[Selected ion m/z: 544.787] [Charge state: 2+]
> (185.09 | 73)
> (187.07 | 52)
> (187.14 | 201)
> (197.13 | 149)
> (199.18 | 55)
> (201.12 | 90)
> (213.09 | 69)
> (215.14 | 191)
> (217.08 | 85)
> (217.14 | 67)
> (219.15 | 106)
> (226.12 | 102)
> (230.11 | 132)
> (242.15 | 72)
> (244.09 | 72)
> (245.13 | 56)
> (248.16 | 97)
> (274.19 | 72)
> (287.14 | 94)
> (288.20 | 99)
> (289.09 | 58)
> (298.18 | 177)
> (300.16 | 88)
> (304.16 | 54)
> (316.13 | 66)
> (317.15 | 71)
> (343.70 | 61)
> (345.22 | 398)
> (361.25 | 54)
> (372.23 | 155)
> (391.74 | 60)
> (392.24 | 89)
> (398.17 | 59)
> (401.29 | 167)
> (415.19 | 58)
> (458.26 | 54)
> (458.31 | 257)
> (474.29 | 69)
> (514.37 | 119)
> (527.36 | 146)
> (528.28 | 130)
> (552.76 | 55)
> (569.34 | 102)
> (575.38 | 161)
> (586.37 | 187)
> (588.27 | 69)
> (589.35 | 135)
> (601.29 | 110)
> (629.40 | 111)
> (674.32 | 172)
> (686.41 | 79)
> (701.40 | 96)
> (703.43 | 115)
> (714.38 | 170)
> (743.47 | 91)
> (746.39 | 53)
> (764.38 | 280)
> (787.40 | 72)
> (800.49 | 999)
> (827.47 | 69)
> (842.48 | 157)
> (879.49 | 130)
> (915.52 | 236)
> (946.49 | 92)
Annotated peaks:
- y2, 248.16
- y3, 361.25
- y5, 575.38
- y6, 703.43
- y7, 800.49
- y8, 915.52
- y8^2, 458.26
- b2, 289.09
- y6-17, 686.41
- y7-18^2, 391.74
- y7-17^2, 392.24
Call: [Acetyl]-MDPQTLITK 99%
Mods: acetylation on the N-terminus
Calculated mass: 1087.5583 Da
Bond coverage: 6 of 8
Protein: Regulator of Ty1 transposition protein 102 (RTT102, P53330)
Residues: 1-9
Order not shown by the fragments: T5-L6, T8-K9

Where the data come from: Sample species: Saccharomyces cerevisiae. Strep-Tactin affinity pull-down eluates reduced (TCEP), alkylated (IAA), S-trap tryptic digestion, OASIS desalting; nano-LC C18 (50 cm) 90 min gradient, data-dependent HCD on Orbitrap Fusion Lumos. Conditions of this sample: material: affinity pull-down eluate. The peptides come from proteins digested with trypsin. Note that the instrument was Orbitrap Fusion Lumos. Fragment m/z values are singly charged equivalents where a charge could be assigned, and as recorded otherwise.